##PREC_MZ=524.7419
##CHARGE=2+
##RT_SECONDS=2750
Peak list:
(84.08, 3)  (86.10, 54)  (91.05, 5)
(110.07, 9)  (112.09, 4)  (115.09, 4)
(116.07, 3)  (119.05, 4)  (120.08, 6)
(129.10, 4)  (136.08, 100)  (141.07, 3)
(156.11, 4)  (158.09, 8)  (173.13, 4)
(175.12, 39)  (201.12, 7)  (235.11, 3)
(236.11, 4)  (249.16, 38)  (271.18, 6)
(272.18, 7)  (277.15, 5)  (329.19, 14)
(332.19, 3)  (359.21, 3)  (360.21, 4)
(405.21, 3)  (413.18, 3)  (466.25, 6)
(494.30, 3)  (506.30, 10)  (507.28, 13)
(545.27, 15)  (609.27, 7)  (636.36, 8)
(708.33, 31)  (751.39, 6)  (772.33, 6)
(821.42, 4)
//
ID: YLYGM[Oxidation]TER
Assignment confidence: almost certain, 99%
PTMs: oxidation on M5
Formula: C46H69N11O15S
Theoretical neutral mass: 1047.4695 Da
Precursor error: -0.3 ppm
Intensity explained: 68%
Bonds covered: 4 of 7
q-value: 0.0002
Taxon: Staphylococcus aureus
Observed mass: 1047.469 Da
Order not fixed by the main ion series: Y1-L2, G4-M5, T6-E7
Fragment annotation: immonium L/I 86.10; immonium R-NH3 112.09; immonium Y 136.08; y(1)-NH3+ 158.09; y(1)+ 175.12; a(2)+ 249.16; b(2)+ 277.15; y(3)+ 405.21; y(5)-CH4SO+ 545.27; y(5)+ 609.27; y(6)-CH4SO+ 708.33; y(6)+ 772.33; y(7)-CH4SO+ 821.42

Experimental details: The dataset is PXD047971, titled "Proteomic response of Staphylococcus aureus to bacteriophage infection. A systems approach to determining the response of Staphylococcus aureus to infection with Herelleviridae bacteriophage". Organism: Staphylococcus aureus. The sample: strain: SA191REV (sequence type 239); material: cells; medium: LB. Digestion was done with trypsin. Measurements were performed with Q Exactive HF as the instrument.